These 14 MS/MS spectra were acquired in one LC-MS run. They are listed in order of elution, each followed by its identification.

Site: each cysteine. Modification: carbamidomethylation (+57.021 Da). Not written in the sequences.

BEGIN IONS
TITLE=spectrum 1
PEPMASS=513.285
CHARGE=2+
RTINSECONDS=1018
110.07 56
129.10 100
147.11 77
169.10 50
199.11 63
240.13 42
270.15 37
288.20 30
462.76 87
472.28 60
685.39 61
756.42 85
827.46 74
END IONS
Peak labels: 129.10 = y1-H2O; 147.11 = y1; 169.10 = PA internal; 199.11 = b2; 240.13 = PAA internal; 270.15 = b3; 462.76 = y10^2; 472.28 = y4; 685.39 = y7; 756.42 = y8; 827.46 = y9
Call: TPAAAAAPVEK - 0.99
Molecular formula: C45H76N12O15; Matched intensity: 90%; Bond coverage: 6 of 10; Protein's organism: Mus musculus

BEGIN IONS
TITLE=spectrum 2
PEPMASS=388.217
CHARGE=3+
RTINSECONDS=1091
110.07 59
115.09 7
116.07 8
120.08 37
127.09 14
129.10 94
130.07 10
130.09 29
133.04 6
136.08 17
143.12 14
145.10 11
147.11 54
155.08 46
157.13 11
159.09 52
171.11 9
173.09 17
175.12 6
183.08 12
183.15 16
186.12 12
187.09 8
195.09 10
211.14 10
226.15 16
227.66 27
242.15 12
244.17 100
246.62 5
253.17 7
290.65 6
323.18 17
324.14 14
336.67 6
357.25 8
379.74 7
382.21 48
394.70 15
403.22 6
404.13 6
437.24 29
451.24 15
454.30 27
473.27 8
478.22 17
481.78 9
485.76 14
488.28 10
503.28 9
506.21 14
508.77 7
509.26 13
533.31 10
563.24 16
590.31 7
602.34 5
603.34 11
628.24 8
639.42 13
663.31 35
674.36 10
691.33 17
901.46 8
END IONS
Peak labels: 110.07 = immonium H; 129.10 = y1-H2O; 130.09 = y1-NH3; 147.11 = y1; 159.09 = immonium W; 173.09 = a2; 183.08 = b2-H2O; 183.15 = PL-CO internal; 186.12 = GK internal; 195.09 = HG internal; 211.14 = PL internal; 226.15 = y2-H2O; 227.66 = y4^2; 244.17 = y2; 323.18 = HGK internal; 324.14 = WH internal; 357.25 = y3; 382.21 = precursor-H2O^3; 394.70 = b7-H2O^2; 451.24 = b8-H2O^2; 454.30 = y4; 473.27 = y8-NH3^2; 481.78 = y8^2; 506.21 = b4-H2O; 508.77 = b9^2; 509.26 = WHGK internal; 563.24 = b5-H2O; 639.42 = y6; 691.33 = b6-H2O; 901.46 = b8-H2O
Call: EAWHGKPLPK - 0.99
Molecular formula: C55H83N15O13; Matched intensity: 64%; Bond coverage: 6 of 9; Protein's organism: Mus musculus

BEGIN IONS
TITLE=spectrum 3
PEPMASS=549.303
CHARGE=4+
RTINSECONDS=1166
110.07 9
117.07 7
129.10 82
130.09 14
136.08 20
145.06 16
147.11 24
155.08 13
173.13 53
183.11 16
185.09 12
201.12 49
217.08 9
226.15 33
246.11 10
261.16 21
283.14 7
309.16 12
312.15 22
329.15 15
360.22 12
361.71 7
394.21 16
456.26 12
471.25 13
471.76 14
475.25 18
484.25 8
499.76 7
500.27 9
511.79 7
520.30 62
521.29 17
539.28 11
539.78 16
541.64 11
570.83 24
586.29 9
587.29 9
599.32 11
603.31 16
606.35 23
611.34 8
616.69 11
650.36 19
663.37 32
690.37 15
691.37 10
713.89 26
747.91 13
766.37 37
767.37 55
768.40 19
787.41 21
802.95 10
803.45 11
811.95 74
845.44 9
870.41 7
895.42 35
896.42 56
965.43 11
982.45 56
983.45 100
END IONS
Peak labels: 117.07 = a2; 129.10 = y1-H2O; 130.09 = y1-NH3; 145.06 = b2; 147.11 = y1; 246.11 = b3; 329.15 = b4-H2O; 511.79 = y9-NH3^2; 520.30 = y9^2; 541.64 = y15^3; 570.83 = y10^2; 606.35 = y11^2; 611.34 = y5-NH3; 616.69 = y17^3; 650.36 = y18^3; 663.37 = y12^2; 713.89 = y13^2; 802.95 = y15-H2O^2; 803.45 = y15-NH3^2; 811.95 = y15^2
Call: SGTTPKPVTNATPGRTPLRDK - 0.99
Molecular formula: C93H160N30O31; Matched intensity: 34%; Bond coverage: 10 of 20

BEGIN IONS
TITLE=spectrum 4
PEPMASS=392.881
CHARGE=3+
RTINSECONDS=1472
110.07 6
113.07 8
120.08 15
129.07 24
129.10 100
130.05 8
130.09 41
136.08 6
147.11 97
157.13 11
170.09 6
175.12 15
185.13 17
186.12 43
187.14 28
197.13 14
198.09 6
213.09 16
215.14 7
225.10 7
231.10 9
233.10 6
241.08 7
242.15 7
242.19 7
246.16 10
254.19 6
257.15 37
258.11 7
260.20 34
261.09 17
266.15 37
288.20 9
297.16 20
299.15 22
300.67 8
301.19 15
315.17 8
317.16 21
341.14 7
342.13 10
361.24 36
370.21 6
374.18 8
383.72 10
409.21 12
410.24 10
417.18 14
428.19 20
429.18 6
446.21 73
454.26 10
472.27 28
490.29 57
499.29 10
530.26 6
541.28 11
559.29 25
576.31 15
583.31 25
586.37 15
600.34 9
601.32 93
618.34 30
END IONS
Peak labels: 129.10 = y1-H2O; 130.09 = y1-NH3; 147.11 = y1; 186.12 = b2; 187.14 = TI-CO internal; 197.13 = TI-H2O internal; 213.09 = ET-H2O internal; 215.14 = TI internal; 231.10 = ET internal; 233.10 = ME-CO internal; 242.15 = LQ internal; 242.19 = y2-H2O; 258.11 = QE internal; 260.20 = y2; 261.09 = ME internal; 299.15 = b3-H2O; 300.67 = y5-H2O^2; 317.16 = b3; 361.24 = y3; 374.18 = MEL internal; 428.19 = b4-H2O; 429.18 = b4-NH3; 446.21 = b4; 472.27 = y4-H2O; 490.29 = y4; 541.28 = b5-H2O; 559.29 = b5; 600.34 = y5-H2O; 601.32 = y5-NH3; 618.34 = y5
Call: GKMELQETIK - 0.99
Molecular formula: C50H89N13O17S; Matched intensity: 67%; Bond coverage: 8 of 9; Protein's organism: Mus musculus

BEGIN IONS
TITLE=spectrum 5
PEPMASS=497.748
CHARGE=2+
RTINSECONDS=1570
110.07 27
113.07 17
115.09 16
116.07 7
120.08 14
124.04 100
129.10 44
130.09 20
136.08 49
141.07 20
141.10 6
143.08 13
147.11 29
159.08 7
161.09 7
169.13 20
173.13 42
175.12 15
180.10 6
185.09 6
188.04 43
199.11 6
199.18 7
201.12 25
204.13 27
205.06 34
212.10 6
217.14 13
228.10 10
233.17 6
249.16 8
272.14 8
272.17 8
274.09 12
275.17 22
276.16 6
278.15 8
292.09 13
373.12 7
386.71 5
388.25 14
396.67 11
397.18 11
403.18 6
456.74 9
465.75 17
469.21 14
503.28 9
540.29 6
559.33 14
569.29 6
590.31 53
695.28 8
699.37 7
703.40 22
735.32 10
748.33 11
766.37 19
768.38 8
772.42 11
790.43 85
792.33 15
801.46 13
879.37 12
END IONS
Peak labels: 129.10 = y1-H2O; 130.09 = y1-NH3; 141.07 = b2-CH4SO; 147.11 = y1; 204.13 = y2; 205.06 = b2; 228.10 = b3-CH4SO; 274.09 = b3-H2O; 275.17 = y3; 292.09 = b3; 386.71 = y8-H2O^2; 388.25 = y4; 403.18 = SISD internal; 465.75 = precursor-CH4SO^2; 503.28 = y5; 590.31 = y6; 703.40 = y7; 772.42 = y8-H2O; 790.43 = y8
Call: GM[Oxidation]SISDLAGK - 0.99
Molecular formula: C40H71N11O16S; Matched intensity: 40%; Bond coverage: 8 of 9; Protein's organism: Mus musculus

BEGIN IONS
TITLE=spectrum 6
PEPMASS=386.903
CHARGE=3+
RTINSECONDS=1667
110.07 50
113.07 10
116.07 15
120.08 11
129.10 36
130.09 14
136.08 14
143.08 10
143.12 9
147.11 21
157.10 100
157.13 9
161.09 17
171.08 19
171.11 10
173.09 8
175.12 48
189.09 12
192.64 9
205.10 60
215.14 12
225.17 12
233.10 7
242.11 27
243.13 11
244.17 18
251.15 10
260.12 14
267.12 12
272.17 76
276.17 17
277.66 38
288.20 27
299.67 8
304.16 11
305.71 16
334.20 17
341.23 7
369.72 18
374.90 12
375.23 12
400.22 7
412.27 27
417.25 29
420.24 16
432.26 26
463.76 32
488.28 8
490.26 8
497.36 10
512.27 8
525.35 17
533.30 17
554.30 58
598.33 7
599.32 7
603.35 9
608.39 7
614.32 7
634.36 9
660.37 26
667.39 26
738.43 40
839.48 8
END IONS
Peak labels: 175.12 = y1; 288.20 = y2; 375.23 = y3; 412.27 = b4; 432.26 = y4; 497.36 = a5; 525.35 = b5; 533.30 = y5; 608.39 = b6-H2O; 634.36 = y6
Call: ARALLTTGSLR - 0.90
Molecular formula: C49H91N17O15; Matched intensity: 16%; Bond coverage: 7 of 10
Likely also present: TMSTALHELR, 3+, precursor 386.87. Ions: 233.10 = b2; 417.25 = y3; 554.30 = y4; 667.39 = y5; 738.43 = y6; 839.48 = y7

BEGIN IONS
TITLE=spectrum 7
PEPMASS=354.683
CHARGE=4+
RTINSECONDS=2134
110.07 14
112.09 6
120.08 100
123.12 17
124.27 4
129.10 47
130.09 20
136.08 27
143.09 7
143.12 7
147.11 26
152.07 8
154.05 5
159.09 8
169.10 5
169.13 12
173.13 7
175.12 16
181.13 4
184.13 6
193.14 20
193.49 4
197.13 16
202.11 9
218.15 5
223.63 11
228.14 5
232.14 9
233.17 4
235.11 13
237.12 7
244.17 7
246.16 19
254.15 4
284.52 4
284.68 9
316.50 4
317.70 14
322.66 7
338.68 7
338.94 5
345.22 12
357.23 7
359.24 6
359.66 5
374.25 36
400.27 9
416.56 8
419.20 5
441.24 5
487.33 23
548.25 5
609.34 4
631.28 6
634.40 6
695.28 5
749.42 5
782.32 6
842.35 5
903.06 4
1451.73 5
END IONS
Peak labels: 112.09 = immonium R-NH3; 120.08 = immonium F; 129.10 = y1-H2O; 130.09 = y1-NH3; 147.11 = y1; 244.17 = y4^2; 317.70 = y5^2; 338.68 = precursor-CH4SO^4; 338.94 = precursor-CH4SO^4 iso1; 357.23 = y3-NH3; 374.25 = y3; 487.33 = y4; 548.25 = b9-H2O^2; 634.40 = y5; 749.42 = y6; 782.32 = b6
Call: SM[Oxidation]RFEDFLARK - 0.99
Molecular formula: C62H98N18O18S; Matched intensity: 46%; Bond coverage: 5 of 10

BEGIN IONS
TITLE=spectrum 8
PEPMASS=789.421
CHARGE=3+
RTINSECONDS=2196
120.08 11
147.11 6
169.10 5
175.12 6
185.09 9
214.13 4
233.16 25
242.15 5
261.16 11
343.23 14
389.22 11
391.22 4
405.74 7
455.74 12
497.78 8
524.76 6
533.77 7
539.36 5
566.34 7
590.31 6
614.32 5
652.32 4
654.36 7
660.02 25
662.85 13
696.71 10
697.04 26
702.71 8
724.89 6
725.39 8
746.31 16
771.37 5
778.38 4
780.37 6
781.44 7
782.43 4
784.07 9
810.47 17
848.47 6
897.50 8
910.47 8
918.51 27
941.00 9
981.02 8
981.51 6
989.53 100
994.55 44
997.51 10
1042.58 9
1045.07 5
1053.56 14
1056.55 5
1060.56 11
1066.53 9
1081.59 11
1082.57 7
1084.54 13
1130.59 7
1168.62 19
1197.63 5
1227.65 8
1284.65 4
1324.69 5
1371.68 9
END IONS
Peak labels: 120.08 = immonium F; 175.12 = y1; 233.16 = a2; 261.16 = b2; 389.22 = b3; 614.32 = y11^2; 660.02 = y18^3; 662.85 = y12^2; 702.71 = y19^3; 724.89 = b13^2; 918.51 = y8; 941.00 = y17^2; 981.02 = y18-NH3^2; 989.53 = y18^2; 997.51 = b18^2; 1042.58 = b9; 1053.56 = y19^2; 1130.59 = y10; 1227.65 = y11; 1324.69 = y12
Call: FLQPGSQRKPPPDGPYVEVVR - 0.90
Molecular formula: C108H168N30O30; Matched intensity: 44%; Bond coverage: 9 of 20; Protein's organism: Mus musculus
Likely also present: GRPALASQESSLSSPSPSSPVPVK, 3+, precursor 789.08. Ions: 147.11 = y1; 214.13 = b2; 343.23 = y3; 539.36 = y5; 566.34 = b6; 781.44 = b8; 810.47 = y8; 897.50 = y9; 1081.59 = y11; 1084.54 = b11; 1168.62 = y12; 1197.63 = b12; 1284.65 = b13

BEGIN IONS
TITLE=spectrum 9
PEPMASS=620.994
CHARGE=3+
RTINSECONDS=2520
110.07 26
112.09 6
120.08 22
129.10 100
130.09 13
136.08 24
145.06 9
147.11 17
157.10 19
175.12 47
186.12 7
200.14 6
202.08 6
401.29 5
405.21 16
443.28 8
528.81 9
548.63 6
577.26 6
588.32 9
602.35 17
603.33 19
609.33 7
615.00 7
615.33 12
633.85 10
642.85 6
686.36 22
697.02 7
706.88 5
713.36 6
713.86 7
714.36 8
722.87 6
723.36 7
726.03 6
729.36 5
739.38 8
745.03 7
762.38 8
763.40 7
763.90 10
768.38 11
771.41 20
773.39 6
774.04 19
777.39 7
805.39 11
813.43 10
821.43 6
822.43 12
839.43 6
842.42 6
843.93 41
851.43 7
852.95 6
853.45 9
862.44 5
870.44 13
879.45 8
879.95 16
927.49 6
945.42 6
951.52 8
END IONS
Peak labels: 112.09 = immonium R-NH3; 136.08 = immonium Y; 175.12 = y1; 528.81 = y8^2; 577.26 = b4; 588.32 = b9^2; 615.00 = precursor-H2O^3; 615.33 = precursor-NH3^3; 633.85 = y10-H2O^2; 642.85 = y10^2; 686.36 = y5; 706.88 = y11^2; 771.41 = y12^2; 777.39 = a6; 805.39 = b6; 843.93 = b13^2
Call: YREQVETLRPWIDR - 0.90
Molecular formula: C83H129N25O24; Matched intensity: 31%; Bond coverage: 6 of 13; Protein's organism: Mus musculus

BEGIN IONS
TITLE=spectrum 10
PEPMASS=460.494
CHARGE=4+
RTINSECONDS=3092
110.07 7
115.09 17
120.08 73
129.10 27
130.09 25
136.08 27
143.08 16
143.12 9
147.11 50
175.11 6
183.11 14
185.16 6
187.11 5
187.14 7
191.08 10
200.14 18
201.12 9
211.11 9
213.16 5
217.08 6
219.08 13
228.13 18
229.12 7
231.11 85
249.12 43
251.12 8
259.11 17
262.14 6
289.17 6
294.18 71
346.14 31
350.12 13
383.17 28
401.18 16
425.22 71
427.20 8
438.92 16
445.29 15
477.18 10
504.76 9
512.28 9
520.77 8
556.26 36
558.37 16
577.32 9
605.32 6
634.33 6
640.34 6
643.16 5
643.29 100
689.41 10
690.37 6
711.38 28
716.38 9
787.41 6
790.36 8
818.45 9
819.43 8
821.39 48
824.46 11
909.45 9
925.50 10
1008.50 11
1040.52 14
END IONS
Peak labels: 115.09 = a2; 120.08 = immonium F; 129.10 = y1-H2O; 130.09 = y1-NH3; 136.08 = immonium Y; 143.08 = b2; 147.11 = y1; 445.29 = y4; 558.37 = y5; 689.41 = y6; 711.38 = b7; 818.45 = y7
Call: AAISRDPFYEMLAARK - 0.90
Molecular formula: C82H131N23O23S; Matched intensity: 26%; Bond coverage: 7 of 15
Likely also present: EFSMMFK, 2+, precursor 460.21. Ions: 294.18 = y2; 425.22 = y3; 556.26 = y4; 643.29 = y5; 790.36 = y6

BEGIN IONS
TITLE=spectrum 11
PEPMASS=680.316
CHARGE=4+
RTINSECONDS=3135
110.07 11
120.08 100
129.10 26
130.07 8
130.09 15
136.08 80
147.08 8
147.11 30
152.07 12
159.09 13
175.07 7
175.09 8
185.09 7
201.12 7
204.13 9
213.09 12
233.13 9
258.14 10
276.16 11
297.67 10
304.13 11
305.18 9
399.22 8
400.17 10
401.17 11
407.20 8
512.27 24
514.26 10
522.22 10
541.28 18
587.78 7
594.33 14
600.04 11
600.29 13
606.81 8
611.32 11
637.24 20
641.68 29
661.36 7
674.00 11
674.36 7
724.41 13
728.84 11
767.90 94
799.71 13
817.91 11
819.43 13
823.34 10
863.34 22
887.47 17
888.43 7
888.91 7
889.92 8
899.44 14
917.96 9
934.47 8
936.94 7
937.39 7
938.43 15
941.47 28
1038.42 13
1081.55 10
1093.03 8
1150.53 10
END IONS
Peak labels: 120.08 = immonium F; 129.10 = y1-H2O; 130.09 = y1-NH3; 136.08 = immonium Y; 147.08 = a2; 147.11 = y1; 175.07 = b2; 185.09 = PD-CO internal; 213.09 = PD internal; 258.14 = y2-H2O; 276.16 = y2; 304.13 = b3-H2O; 401.17 = PDST internal; 512.27 = y12^3; 594.33 = PRKPD internal; 600.04 = y20^4; 600.29 = y20^4 iso1; 767.90 = y12^2; 799.71 = y20^3; 934.47 = y15^2; 941.47 = y7; 1093.03 = y18^2; 1150.53 = y19^2
Call: SSFPDSTEAFDPRKPDPYELYEK - 0.90
Molecular formula: C123H176N28O42; Matched intensity: 55%; Bond coverage: 9 of 22

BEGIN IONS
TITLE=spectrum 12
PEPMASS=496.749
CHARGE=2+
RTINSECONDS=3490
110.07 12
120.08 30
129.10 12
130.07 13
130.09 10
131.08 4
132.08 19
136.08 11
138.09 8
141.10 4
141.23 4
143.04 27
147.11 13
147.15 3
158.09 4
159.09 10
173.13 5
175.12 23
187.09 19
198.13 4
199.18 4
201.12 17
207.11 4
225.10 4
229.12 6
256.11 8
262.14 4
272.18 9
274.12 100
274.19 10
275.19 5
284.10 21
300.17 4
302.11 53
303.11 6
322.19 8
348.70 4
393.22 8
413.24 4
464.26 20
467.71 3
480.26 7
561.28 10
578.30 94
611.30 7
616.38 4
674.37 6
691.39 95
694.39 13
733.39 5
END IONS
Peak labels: 120.08 = immonium F; 158.09 = y1-NH3; 159.09 = immonium W; 175.12 = y1; 272.18 = WI-CO internal; 274.12 = a2; 284.10 = b2-H2O; 300.17 = WI internal; 302.11 = b2; 322.19 = y2; 393.22 = y3; 464.26 = y4; 561.28 = y5-NH3; 578.30 = y5; 674.37 = y6-NH3; 691.39 = y6
Call: DWINAAFR - 0.99
Molecular formula: C46H65N13O12; Matched intensity: 63%; Bond coverage: 6 of 7; Protein's organism: Mus musculus

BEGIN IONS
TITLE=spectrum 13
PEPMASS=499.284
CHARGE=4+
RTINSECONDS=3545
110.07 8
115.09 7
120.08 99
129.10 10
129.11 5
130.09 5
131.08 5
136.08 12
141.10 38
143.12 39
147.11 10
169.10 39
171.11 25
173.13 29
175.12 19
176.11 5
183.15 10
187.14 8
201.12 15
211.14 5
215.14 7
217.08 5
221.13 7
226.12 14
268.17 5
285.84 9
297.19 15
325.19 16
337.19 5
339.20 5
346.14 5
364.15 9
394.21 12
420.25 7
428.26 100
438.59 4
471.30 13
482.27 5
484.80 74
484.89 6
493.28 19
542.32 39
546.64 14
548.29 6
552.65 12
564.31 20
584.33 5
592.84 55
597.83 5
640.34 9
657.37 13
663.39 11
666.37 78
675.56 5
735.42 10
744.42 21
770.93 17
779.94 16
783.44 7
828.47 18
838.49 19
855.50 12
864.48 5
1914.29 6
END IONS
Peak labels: 120.08 = immonium F; 129.11 = immonium R; 141.10 = AP-CO internal; 143.12 = a2; 169.10 = AP internal; 171.11 = b2; 173.13 = IS-CO internal; 175.12 = y1; 183.15 = IP-CO internal; 201.12 = IS internal; 211.14 = IP internal; 217.08 = TD internal; 226.12 = PAG internal; 268.17 = b3; 285.84 = y7^3; 325.19 = PAGV internal; 337.19 = APAP internal; 339.20 = b4; 346.14 = FTD-H2O internal; 364.15 = FTD internal; 394.21 = PAPAG internal; 428.26 = y7^2; 484.80 = y8^2; 493.28 = PAPAGV internal; 542.32 = y9^2; 552.65 = y15^3; 564.31 = b7; 584.33 = y10-NH3^2; 592.84 = y10^2; 657.37 = y11-H2O^2; 666.37 = y11^2; 735.42 = y13-H2O^2; 744.42 = y13^2; 770.93 = y14-H2O^2; 779.94 = y14^2; 828.47 = y15^2; 838.49 = y7-NH3
Call: VAPAPAGVFTDIPISNIRR - 0.99
Molecular formula: C90H148N26O25; Matched intensity: 81%; Bond coverage: 12 of 18; Protein's organism: Mus musculus

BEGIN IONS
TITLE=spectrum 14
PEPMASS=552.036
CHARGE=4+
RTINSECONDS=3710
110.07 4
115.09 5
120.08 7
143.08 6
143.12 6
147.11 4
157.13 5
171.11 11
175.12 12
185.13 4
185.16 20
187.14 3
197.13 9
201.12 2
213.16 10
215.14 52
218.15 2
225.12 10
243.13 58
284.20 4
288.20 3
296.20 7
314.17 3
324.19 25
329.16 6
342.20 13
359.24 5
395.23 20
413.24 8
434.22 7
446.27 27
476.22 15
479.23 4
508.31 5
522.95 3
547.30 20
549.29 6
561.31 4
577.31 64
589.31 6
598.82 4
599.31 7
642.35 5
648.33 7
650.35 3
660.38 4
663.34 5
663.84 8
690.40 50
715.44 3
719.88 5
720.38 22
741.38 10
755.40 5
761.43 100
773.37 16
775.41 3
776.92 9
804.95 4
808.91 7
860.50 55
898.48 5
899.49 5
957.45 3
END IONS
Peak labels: 120.08 = immonium F; 175.12 = y1; 329.16 = b3; 434.22 = y3; 476.22 = b4; 547.30 = y4; 561.31 = a5; 577.31 = y15^3; 589.31 = b5; 642.35 = b12^2; 660.38 = y5; 773.37 = b14^2; 775.41 = y6; 776.92 = y14-CH4SO^2; 808.91 = y14^2
Call: RGDFIPGLRVDGM[Oxidation]DILCVR - 0.99
Molecular formula: C94H157N29O28S2; Matched intensity: 22%; Bond coverage: 9 of 18
Likely also present: ELVALMSAIR, 2+, precursor 551.82. Ions: 243.13 = b2; 288.20 = y2; 342.20 = b3; 359.24 = y3; 413.24 = b4; 446.27 = y4; 690.40 = y6; 761.43 = y7; 860.50 = y8

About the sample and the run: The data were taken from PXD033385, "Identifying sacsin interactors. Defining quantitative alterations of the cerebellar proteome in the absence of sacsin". The study's record names Homo sapiens and Mus musculus. Enzymatic digestion was performed using trypsin. Ion dissociation was performed by HCD.